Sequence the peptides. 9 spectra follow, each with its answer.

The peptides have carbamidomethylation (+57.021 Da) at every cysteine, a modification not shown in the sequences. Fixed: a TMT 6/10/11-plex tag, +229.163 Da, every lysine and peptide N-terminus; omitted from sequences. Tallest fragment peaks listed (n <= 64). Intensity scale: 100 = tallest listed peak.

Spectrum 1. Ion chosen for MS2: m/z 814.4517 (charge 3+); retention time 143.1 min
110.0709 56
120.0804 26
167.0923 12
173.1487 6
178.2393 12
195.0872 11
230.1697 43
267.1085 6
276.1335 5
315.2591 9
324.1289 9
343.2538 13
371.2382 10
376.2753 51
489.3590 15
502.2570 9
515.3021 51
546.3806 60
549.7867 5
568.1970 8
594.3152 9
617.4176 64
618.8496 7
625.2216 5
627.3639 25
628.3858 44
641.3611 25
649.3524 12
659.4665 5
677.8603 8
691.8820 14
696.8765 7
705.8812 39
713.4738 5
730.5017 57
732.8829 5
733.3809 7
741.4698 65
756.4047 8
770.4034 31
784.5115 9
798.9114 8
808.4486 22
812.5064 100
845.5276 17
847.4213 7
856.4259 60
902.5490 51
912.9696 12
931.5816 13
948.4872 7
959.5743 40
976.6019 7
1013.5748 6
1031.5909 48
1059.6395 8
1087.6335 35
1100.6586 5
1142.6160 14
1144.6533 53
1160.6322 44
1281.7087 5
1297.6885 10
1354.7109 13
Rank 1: IGDLLAFQGHEEGDLAGLK
Estimated confidence: 0.99
Theoretical neutral mass: 2440.3368 Da | Precursor mass error: -1.4 ppm
Identified fragments:
ion	m/z
b6	812.5064
b5	741.4698
y4	617.4176
b14++	856.4259
y3	546.3806
y5	730.5017
Imm-H	110.0709
b9	1144.6533
y1	376.2753
b3	515.3021
y7	902.5490
y8	1031.5909
y9	1160.6322
b4	628.3858
tag ion	230.1697
b7	959.5743
b11++	705.8812
b8	1087.6335
b12++	770.4034
Imm-F	120.0804
b10++	641.3611
precursor-H2O+++	808.4486
y6	845.5276
y2	489.3590
y9-H2O	1142.6160
y11	1354.7109
a7	931.5816
b1	343.2538
y10++	649.3524
internal GH-CO	167.0923
b15++	912.9696
internal GH	195.0872
y10	1297.6885
internal GHE	324.1289
a6	784.5115
a1	315.2591
y11++	677.8603
a8	1059.6395
b13++	798.9114
b14-H2O++	847.4213
b11-H2O++	696.8765
y12-NH3++	733.3809
b16++	948.4872
internal HE	267.1085
y8-H2O	1013.5748
y12-H2O++	732.8829
internal FQ	276.1335
y5-NH3	713.4738
b10	1281.7087

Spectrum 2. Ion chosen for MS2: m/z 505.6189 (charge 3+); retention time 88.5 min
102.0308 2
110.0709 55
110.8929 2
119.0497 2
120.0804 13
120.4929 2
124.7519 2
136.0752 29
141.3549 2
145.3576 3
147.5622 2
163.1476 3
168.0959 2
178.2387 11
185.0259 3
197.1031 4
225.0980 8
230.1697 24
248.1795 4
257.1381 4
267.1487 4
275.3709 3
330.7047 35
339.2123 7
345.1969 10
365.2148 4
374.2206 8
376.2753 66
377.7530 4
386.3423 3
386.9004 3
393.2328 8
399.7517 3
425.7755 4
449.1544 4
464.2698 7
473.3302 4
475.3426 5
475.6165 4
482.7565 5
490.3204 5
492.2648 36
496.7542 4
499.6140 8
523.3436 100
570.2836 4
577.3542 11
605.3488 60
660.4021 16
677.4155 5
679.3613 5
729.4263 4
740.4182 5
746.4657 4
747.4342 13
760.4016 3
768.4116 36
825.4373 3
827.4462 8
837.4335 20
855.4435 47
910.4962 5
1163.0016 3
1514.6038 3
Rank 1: DFLYSHFK
Estimated confidence: 0.99
Theoretical neutral mass: 1513.8335 Da | Precursor mass error: +0.9 ppm
Identified fragments:
ion	m/z
y2	523.3436
y1	376.2753
b3	605.3488
Imm-H	110.0709
b5	855.4435
b4	768.4116
b2	492.2648
y3++	330.7047
Imm-Y	136.0752
tag ion	230.1697
b5-H2O	837.4335
y3	660.4021
Imm-F	120.0804
y4	747.4342
a3	577.3542
b1	345.1969
a5	827.4462
y4++	374.2206
precursor-H2O+++	499.6140
internal SH	225.0980
a2	464.2698
a4	740.4182
y5	910.4962
b6++	496.7542
b7++	570.2836
internal SH-CO	197.1031
y4-H2O++	365.2148
y4-H2O	729.4263

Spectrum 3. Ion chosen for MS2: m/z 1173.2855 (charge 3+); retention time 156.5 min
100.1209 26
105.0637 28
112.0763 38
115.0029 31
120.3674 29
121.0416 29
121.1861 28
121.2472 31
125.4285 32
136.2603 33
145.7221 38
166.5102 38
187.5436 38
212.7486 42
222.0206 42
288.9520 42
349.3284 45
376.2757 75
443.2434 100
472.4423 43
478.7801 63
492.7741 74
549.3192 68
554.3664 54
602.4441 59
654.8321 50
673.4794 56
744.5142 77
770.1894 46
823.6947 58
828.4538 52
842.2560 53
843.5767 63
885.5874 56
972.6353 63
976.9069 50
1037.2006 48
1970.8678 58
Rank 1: NVTFHGVLLDSLM[Oxidation]DEGGNSWQEVAALLK
Estimated confidence: 0.90
Theoretical neutral mass: 3516.8329 Da | Precursor mass error: +0.5 ppm
Identified fragments:
ion	m/z
b6++	443.2434
y5	744.5142
y1	376.2757
b7++	492.7741
b8++	549.3192
y6	843.5767
y7	972.6353
y3	602.4441
y4	673.4794
b5	828.4538

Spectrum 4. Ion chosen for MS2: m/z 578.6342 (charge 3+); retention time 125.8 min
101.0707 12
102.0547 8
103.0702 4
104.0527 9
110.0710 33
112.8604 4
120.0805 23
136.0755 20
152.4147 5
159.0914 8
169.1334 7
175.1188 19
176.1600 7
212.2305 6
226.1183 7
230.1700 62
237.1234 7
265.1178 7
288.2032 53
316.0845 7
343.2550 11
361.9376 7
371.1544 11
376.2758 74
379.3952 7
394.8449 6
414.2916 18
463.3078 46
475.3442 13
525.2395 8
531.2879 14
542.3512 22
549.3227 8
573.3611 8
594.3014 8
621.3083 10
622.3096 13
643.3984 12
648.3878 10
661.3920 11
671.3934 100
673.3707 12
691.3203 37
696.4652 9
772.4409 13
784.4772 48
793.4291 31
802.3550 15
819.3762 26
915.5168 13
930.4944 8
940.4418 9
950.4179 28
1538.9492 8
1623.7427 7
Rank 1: LAQELMQCGADLR
Estimated confidence: 0.99
Theoretical neutral mass: 1732.8803 Da | Precursor mass error: +0.3 ppm
Identified fragments:
ion	m/z
b4	671.3934
tag ion	230.1700
y2	288.2032
b5	784.4772
y6	691.3203
y8	950.4179
y7	819.3762
b3	542.3512
y1	175.1188
b2	414.2916
y7-NH3	802.3550
y5	531.2879
b6	915.5168
Imm-Q	101.0707
a4	643.3984
b1	343.2550
Imm-M	104.0527
Imm-E	102.0547

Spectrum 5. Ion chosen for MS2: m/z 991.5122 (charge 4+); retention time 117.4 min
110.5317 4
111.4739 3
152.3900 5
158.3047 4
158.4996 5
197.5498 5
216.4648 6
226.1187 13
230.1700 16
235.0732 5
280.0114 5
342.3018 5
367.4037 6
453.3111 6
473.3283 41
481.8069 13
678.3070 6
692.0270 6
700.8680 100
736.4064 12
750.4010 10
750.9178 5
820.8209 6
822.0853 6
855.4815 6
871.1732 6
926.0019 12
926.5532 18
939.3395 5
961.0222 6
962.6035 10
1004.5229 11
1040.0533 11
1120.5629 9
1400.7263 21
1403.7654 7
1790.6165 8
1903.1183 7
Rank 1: KLFDYCDVPQCASASFDCGKPQVEPK
Estimated confidence: 0.90
Theoretical neutral mass: 3962.0188 Da | Precursor mass error: +0.2 ppm
Identified fragments:
ion	m/z
b7++	700.8680
y2	473.3283
b7	1400.7263
y6	926.5532
tag ion	230.1700
internal PQ	226.1187
b4++	481.8069
y15++	1040.0533
y14++	1004.5229
b4	962.6035
b8++	750.4010
y18+++	822.0853
y13++	961.0222

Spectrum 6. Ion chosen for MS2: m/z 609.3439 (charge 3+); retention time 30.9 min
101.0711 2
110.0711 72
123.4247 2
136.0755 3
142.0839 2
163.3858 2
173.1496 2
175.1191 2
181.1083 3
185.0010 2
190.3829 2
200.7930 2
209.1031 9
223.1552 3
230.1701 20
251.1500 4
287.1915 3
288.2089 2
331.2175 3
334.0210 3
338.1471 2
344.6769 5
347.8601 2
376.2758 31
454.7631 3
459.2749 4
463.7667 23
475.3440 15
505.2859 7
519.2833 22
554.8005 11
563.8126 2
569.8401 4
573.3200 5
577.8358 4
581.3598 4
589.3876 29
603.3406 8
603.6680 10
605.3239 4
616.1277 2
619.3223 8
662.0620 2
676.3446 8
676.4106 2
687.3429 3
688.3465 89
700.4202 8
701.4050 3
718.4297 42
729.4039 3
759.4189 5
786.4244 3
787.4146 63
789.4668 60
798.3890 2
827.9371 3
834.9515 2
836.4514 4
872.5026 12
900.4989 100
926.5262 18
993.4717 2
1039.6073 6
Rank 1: TQNDVLHAENVK
Estimated confidence: 0.99
Theoretical neutral mass: 1825.0100 Da | Precursor mass error: -0.0 ppm
Identified fragments:
ion	m/z
b6	900.4989
b4	688.3465
Imm-H	110.0711
b5	787.4146
y5	789.4668
y4	718.4297
y1	376.2758
y3	589.3876
y6++	463.7667
b7++	519.2833
tag ion	230.1701
y6	926.5262
y2	475.3440
a6	872.5026
b8++	554.8005
precursor-NH3+++	603.6680
internal HA	209.1031
b10++	676.3446
y4-H2O	700.4202
b9++	619.3223
precursor-H2O+++	603.3406
y7	1039.6073
b3	573.3200
a5	759.4189
internal LH	251.1500
b2	459.2749
y8++	569.8401
b1	331.2175
y4-NH3	701.4050
y6-H2O++	454.7631
internal HA-CO	181.1083
internal LH-CO	223.1552
internal HAE	338.1471
Imm-Q	101.0711

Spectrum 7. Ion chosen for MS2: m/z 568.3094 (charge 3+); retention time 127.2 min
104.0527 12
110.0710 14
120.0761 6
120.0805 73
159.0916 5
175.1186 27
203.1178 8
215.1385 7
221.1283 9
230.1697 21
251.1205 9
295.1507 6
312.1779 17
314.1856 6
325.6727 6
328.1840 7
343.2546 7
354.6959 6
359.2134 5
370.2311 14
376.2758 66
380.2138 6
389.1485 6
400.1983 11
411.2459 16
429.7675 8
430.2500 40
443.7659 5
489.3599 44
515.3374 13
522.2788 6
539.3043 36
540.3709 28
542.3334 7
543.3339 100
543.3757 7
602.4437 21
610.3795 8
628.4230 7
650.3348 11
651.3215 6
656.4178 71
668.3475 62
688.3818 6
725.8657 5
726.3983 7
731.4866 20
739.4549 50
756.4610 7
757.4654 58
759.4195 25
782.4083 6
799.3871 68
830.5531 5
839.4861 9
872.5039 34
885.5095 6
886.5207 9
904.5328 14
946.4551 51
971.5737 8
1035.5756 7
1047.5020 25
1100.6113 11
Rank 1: EALLTFMEQVHR
Estimated confidence: 0.99
Theoretical neutral mass: 1701.9075 Da | Precursor mass error: -0.7 ppm
Identified fragments:
ion	m/z
b3	543.3339
Imm-F	120.0805
b4	656.4178
y6	799.3871
y5	668.3475
b5	757.4654
y7	946.4551
b5-H2O	739.4549
b2	430.2500
y4	539.3043
y1	175.1186
y8	1047.5020
tag ion	230.1697
y2	312.1779
y3	411.2459
b6	904.5328
Imm-H	110.0710
a3	515.3374
Imm-M	104.0527
y5-H2O	650.3348
y6++	400.1983
b6-H2O	886.5207
a4	628.4230
b7	1035.5756
internal LT	215.1385
y2-NH3	295.1507
y5-NH3	651.3215
y4-NH3	522.2788
internal MEQ	389.1485
y5-H2O++	325.6727
b1	359.2134

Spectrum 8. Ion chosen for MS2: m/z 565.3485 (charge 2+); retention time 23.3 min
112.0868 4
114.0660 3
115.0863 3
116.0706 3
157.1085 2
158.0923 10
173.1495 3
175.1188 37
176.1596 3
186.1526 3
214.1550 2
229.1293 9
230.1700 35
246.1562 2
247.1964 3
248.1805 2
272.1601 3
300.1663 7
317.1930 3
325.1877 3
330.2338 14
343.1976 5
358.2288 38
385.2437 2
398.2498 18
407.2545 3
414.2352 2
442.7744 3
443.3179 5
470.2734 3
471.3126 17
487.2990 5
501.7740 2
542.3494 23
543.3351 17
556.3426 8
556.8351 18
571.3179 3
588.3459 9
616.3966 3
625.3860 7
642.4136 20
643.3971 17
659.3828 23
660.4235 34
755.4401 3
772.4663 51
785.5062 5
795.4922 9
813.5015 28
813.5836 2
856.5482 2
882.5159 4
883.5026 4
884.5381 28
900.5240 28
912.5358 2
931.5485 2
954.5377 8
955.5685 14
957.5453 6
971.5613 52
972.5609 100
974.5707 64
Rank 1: QSVVGLAAR
Estimated confidence: 0.99
Theoretical neutral mass: 1128.6818 Da | Precursor mass error: +0.6 ppm
Identified fragments:
ion	m/z
y8	772.4663
b1	358.2288
y1	175.1188
tag ion	230.1700
b7	884.5381
b6	813.5015
precursor-NH3++	556.8351
b4	643.3971
a1	330.2338
b8	955.5685
y1-NH3	158.0923
b6-H2O	795.4922
y2-NH3	229.1293
precursor-H2O++	556.3426
y3-NH3	300.1663
b4-H2O	625.3860
a6	785.5062
internal SVVG	343.1976
y5	487.2990
Imm-R-NH3	112.0868
y5-NH3	470.2734
y8-NH3	755.4401
y3	317.1930
y2	246.1562
a7	856.5482
y1-H2O	157.1085

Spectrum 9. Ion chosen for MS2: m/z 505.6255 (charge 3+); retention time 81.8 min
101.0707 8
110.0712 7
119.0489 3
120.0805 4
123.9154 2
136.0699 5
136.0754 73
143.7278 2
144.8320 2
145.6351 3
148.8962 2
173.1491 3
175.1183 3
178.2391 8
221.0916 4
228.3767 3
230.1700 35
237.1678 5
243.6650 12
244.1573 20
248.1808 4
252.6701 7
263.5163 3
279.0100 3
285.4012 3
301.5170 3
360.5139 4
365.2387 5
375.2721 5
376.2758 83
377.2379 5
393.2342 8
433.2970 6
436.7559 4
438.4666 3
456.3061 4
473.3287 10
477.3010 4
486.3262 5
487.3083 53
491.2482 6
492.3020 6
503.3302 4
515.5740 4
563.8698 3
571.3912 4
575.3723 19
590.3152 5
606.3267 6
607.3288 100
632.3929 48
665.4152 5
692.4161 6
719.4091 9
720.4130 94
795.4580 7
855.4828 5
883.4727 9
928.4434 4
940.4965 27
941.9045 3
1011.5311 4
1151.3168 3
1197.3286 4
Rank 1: YVDLYGAQK
Estimated confidence: 0.99
Theoretical neutral mass: 1513.8546 Da | Precursor mass error: +0.0 ppm
Identified fragments:
ion	m/z
b3	607.3288
b4	720.4130
y1	376.2758
Imm-Y	136.0754
y2-NH3	487.3083
y4	632.3929
tag ion	230.1700
b6	940.4965
y2-NH3++	244.1573
y3	575.3723
b5	883.4727
Imm-Q	101.0707
b1	393.2342
y2++	252.6701
y5	795.4580
internal VDLY	491.2482
b2	492.3020
a4	692.4161
a1	365.2387
a5	855.4828
y2-H2O	486.3262
b7	1011.5311
internal YG	221.0916

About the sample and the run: The sample material stems from Felis catus. Experimental condition: material: kidney medulla. Enzyme used for proteolysis: trypsin. These spectra were measured on Orbitrap Fusion Lumos.